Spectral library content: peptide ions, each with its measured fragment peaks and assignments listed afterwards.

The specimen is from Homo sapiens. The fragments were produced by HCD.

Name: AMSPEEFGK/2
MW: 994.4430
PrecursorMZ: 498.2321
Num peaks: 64
110.073 7
120.083 5 immonium F
127.089 100
129.104 13 y1-H2O
130.088 7 y1-NH3
136.078 6
139.089 2
146.066 2
147.115 11 y1
155.084 3
157.099 11 internal SP-CO
167.084 2 internal SP-H2O
173.131 5
175.093 79 a2
185.095 7 internal SP
186.061 2
186.127 5 y2-H2O
191.088 4 internal MS-CO
199.111 7 internal PE-CO
203.088 50 b2
204.137 15 y2
219.082 6 internal MS
227.106 11 internal PE
235.122 4
240.139 2
259.095 4 internal EE
285.139 2
290.121 10 b3
296.129 9 internal SPE-H2O
310.144 5
314.139 8 internal SPE
315.206 2
340.167 3
351.208 30 y3
353.679 26 y6++
356.151 16 internal PEE
388.193 5 y7-H2O++
397.193 4 y7++
404.236 2
425.172 2
443.182 15 internal SPEE
462.243 9 y4-H2O
475.227 4
480.252 23 y4
503.219 7 internal PEEF
515.269 5
562.261 5
572.245 4
578.254 3
590.257 8
591.285 7 y5-H2O
609.296 26 y5
647.276 2
654.362 8
665.290 2
688.340 4 y6-H2O
704.335 2
706.350 83 y6
775.370 9 y7-H2O
776.386 2
793.384 97 y7
803.366 5
866.465 2
924.429 4 y8
Estimated probability: 0.99

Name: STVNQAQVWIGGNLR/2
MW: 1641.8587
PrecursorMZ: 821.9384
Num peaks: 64
101.071 7 immonium Q
110.071 5
116.070 5
120.081 16
129.102 6
132.077 6
133.043 3
136.076 12
147.112 7
161.092 4 a2
171.075 5 b2-H2O
173.128 4 internal TV-CO
175.118 16 y1
187.143 7
189.086 14 b2
201.123 4 internal TV
214.119 4 internal VN
215.139 4
225.097 6
243.108 21 internal NQ
270.144 16 b3-H2O
275.082 3
276.099 6
288.154 4 b3
288.202 14 y2
298.139 15
316.149 16
326.172 4
342.178 4 internal VNQ
402.247 5 y3
429.237 5
459.266 6 y4
472.249 16
513.223 6 b5-NH3
516.289 62 y5
530.254 8 b5
566.252 6
598.755 5
601.291 6 b6
601.817 4
621.299 4
629.372 38 y6
631.772 4
811.400 5 b8-NH3
815.451 100 y7
828.417 8 b8
848.416 5
914.522 46 y8
1025.533 4
1042.576 58 y9
1043.560 14
1085.461 8
1092.520 6
1113.614 61 y10
1125.531 6
1140.518 6
1150.487 5
1213.502 6
1214.503 14
1241.654 20
1257.558 5
1355.693 15
1417.656 6
1594.950 4
Estimated probability: 0.99

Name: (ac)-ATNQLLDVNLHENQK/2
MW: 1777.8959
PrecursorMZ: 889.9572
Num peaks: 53
120.081 12
129.103 11 y1-H2O
136.076 8
147.113 10 y1
153.792 7
163.846 8
175.296 7
197.093 10 b2-H2O
214.155 13 internal QL-CO
215.104 10 b2
216.098 13 internal TN
233.125 8
242.150 9 internal QL
243.109 24 internal NQ
255.019 57
261.124 10
284.010 11
288.043 17
289.026 11
311.135 12 b3-H2O
317.020 12
327.130 54
329.146 12 b3
344.156 47 internal TNQ
346.173 22
389.214 38 y3
414.231 9
422.166 11
439.195 13 b4-H2O
440.177 16 b4-NH3
457.205 93 b4
458.202 13
475.224 14
492.283 19
518.258 14 y4
553.267 15 b5-NH3
570.284 76 b5
655.317 52 y5
850.369 22
872.433 20
881.949 23
882.447 73 y7
981.512 46 y8
1050.486 23
1094.339 14
1096.543 77 y9
1178.554 20
1209.628 100 y10
1291.622 15
1322.710 58 y11
1509.948 14
1539.710 15
1728.349 14
Estimated probability: 0.99

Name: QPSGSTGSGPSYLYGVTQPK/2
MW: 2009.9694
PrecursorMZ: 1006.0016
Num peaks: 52
145.063 7 internal SG
147.115 4 y1
169.089 6
171.079 5
186.697 4
187.099 21
199.493 4
209.095 7 b2-NH3
214.085 6
226.157 4 y2-H2O
234.133 4
244.169 100 y2
278.120 4
296.128 5 b3-NH3
297.127 4
335.140 10
353.150 27 b4-NH3
354.146 9
355.203 6 y3-NH3
369.307 5
372.232 8 y3
387.191 5
393.203 7
409.488 4
409.929 5
422.173 36
423.435 5
440.183 19 b5-NH3
473.281 41 y4
484.967 6
505.210 7
523.221 27
580.244 23
629.370 64 y6
631.261 8
667.279 10
685.284 7 b8-NH3
792.434 37 y7
839.357 7 b10-NH3
905.519 28 y8
1068.582 10 y9
1082.551 7
1185.534 10
1252.667 40 y11
1309.693 53 y12
1310.703 56 y12 M+1
1311.683 9
1396.745 9 y13
1397.743 11 y13 M+1
1453.727 34 y14
1454.760 31
1869.727 8
Estimated probability: 0.99